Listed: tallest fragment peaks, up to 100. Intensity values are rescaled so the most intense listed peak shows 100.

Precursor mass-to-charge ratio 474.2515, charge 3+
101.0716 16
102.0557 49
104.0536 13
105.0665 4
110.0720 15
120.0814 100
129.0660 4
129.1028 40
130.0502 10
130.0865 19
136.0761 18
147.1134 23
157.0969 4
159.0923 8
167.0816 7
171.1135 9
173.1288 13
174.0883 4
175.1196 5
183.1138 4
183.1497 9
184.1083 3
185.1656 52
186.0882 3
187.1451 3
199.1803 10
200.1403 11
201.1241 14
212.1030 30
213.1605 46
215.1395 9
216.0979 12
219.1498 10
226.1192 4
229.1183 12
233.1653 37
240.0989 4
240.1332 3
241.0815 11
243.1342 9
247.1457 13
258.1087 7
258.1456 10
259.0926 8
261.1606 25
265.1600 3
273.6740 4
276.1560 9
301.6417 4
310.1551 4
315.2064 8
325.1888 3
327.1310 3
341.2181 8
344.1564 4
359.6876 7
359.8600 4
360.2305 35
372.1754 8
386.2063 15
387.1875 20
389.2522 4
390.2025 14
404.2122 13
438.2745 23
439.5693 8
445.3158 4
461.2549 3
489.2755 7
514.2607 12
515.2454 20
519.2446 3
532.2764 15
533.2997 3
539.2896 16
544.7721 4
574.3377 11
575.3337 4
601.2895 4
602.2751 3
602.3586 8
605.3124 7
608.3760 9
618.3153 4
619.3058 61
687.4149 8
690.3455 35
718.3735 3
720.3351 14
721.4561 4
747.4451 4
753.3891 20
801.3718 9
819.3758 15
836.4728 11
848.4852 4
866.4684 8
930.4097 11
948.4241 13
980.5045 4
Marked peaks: y(1) +K 147.1134, y(2) +E 276.1560, y(3) +Q 404.2122, y(4) +Q 532.2764, y(5) +S 619.3058, y(5)++ 310.1551, y(6) +A 690.3455, y(7) +E 819.3758, y(8) +E 948.4241, b(2) +IV 213.1605, b(3) +F 360.2305, b(5) +LE 602.3586, y(1)-H2O 129.1028, y(1)-NH3 130.0865, y(2)-H2O 258.1456, y(3)-H2O 386.2063, y(3)-NH3 387.1875, y(4)-H2O 514.2607, y(4)-NH3 515.2454, y(5)-H2O 601.2895, y(5)-NH3 602.2751, y(5)-NH3++ 301.6417, y(7)-H2O 801.3718, y(8)-H2O 930.4097, a(2) 185.1656, LE-CO internal 215.1395, SQ internal 216.0979, VF-CO internal 219.1498, FL-CO internal 233.1653, QE-H2O internal 240.0989, EE-H2O internal 241.0815, LE internal 243.1342, VF internal 247.1457, QE internal 258.1087, EE internal 259.0926, FL internal 261.1606, SQQ internal 344.1564, LEE internal 372.1754, FLE internal 390.2025, VFLE internal 489.2755, FLEE internal 519.2446, imm. Q 101.0716, imm. E 102.0557, imm. F 120.0814
Putative peptide: IVFLEEASQQEK
Chance of being right: 99%
Modifications: none
Calculated mass: 1419.7246 Da
Precursor error: +5.7 ppm
Bonds covered: 10 of 11
Protein match: Guanine deaminase (GDA, Q9Y2T3)
Order taken from the database: I1-V2

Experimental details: Sample from Homo sapiens. Sample details: material: cell line; strain: IGROV1CP. The digestion used trypsin. Fragmentation method: HCD.